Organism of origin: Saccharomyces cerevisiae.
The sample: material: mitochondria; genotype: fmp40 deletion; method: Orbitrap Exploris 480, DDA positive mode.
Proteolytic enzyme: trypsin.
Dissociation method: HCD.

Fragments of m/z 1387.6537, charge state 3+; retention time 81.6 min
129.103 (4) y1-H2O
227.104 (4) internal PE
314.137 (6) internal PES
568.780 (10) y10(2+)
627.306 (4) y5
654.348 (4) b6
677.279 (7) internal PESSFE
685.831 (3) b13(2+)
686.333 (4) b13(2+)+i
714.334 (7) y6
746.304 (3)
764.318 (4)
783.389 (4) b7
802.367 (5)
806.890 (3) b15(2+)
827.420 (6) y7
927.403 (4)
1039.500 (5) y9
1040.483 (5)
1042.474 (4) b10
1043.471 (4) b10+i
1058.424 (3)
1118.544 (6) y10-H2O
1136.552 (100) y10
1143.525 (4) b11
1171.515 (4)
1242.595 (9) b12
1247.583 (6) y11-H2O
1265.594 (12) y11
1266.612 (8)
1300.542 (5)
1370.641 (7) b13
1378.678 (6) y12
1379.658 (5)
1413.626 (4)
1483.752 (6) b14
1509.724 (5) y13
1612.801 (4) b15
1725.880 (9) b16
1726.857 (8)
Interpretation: KAPEDIEGSDTVQIELPESSFESYMLEPPDLSYETSK (strong)
Monoisotopic mass: 4159.9195 Da
Intensity explained: 81%
Backbone bonds with an ion: 17 of 36
Measured neutral mass: 4159.939 Da
Order not fixed by the main ion series: K1-I6, G8-D10, P17-Y24, P29-D30, Y33-K37